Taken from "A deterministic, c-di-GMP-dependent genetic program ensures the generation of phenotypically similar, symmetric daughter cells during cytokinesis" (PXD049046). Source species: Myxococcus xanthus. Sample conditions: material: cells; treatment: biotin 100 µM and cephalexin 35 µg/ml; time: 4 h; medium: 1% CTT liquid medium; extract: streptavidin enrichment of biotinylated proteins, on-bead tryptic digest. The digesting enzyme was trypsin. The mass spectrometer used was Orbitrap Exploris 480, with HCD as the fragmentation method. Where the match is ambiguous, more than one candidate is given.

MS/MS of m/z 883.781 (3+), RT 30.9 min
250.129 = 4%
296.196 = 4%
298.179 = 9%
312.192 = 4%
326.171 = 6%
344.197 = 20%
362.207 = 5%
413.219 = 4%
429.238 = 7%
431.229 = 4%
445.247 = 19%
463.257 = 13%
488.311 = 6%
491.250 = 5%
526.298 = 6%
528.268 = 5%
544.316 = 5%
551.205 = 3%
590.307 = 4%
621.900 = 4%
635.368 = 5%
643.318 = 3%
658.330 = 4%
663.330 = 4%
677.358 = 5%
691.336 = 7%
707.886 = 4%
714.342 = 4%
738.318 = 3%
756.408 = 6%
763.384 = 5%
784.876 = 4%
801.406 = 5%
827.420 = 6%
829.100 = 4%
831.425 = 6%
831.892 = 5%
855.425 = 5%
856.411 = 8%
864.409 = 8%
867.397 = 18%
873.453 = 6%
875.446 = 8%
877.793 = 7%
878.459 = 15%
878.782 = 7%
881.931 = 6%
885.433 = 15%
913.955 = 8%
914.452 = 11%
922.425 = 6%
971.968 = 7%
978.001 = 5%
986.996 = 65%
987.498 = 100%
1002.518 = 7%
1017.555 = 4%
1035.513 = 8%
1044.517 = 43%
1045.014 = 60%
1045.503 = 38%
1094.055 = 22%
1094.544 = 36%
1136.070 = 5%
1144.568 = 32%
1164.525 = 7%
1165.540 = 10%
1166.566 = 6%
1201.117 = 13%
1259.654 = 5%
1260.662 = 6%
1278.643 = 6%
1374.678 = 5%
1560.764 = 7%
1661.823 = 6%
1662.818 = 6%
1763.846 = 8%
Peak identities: 488.311 y4, 635.368 y5 +F, 1002.518 y8 +EHT, 1259.654 y10 +EK, 1374.678 y11 +D, 1560.764 y13 +DA, 1661.823 y14 +T, 881.931 y15++ +T, 986.996 y17++ +PL, 1044.517 y18++ +D, 1094.055 y19++ +V, 1144.568 y20++ +T, 763.384 y20+++, 1201.117 y21++ +I, 362.207 b3 +FTI, 463.257 b4 +T, 677.358 b6 +VD, 978.001 y17-H2O++, 1035.513 y18-H2O++, 1136.070 y20-NH3++, 344.197 b3-H2O, 445.247 b4-H2O, 544.316 b5-H2O, 756.408 b7-H2O, 877.793 precursor-H2O+++, 312.192 int. PLT, 326.171 int. DPL, 429.238 int. ITVD, 491.250 int. TFEL, 528.268 int. PLTTD, 987.498 y17++ isotope, 1045.014 y18++ isotope, 1260.662 y10 isotope, 1662.818 y14 isotope
Putative IDs:
#1 FTITVDPLTTDADEKEHTFELVK - 50%
#2 FTLTVDPLTTDADEKEHTFELVK - 50%
Precursor neutral mass: 2648.321 Da